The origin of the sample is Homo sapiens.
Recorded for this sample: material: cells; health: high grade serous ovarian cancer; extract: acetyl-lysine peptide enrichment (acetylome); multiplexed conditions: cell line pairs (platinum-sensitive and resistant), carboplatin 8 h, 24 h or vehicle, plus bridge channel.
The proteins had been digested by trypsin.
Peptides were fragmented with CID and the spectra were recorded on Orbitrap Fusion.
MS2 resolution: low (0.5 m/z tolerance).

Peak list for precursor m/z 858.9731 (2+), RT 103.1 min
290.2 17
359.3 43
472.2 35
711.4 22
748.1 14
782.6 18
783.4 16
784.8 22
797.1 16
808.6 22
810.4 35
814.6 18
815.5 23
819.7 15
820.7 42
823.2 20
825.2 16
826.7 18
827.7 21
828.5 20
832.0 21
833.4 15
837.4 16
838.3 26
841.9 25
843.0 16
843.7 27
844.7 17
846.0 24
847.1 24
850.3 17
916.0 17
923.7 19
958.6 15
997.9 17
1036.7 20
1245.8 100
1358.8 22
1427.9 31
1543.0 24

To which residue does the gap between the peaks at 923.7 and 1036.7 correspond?
They sit 113.0 apart, and that matches leucine or isoleucine (L/I) (residue mass 113.1).

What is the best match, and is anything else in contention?
(tmt)-EIPAK(ac)IIFEDDR 99%

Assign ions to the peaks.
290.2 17 y_2
359.3 43 b_1
472.2 35 b_2
711.4 22 n/a
748.1 14 n/a
782.6 18 a_5
783.4 16 n/a
784.8 22 n/a
797.1 16 n/a
808.6 22 n/a
810.4 35 b_5
814.6 18 n/a
815.5 23 n/a
819.7 15 n/a
820.7 42 n/a
823.2 20 n/a
825.2 16 n/a
826.7 18 n/a
827.7 21 n/a
828.5 20 n/a
832.0 21 n/a
833.4 15 n/a
837.4 16 n/a
838.3 26 n/a
841.9 25 n/a
843.0 16 n/a
843.7 27 n/a
844.7 17 n/a
846.0 24 n/a
847.1 24 n/a
850.3 17 parent-H2O++
916.0 17 n/a
923.7 19 b_6
958.6 15 n/a
997.9 17 n/a
1036.7 20 b_7
1245.8 100 y_10
1358.8 22 y_11
1427.9 31 b_10
1543.0 24 b_11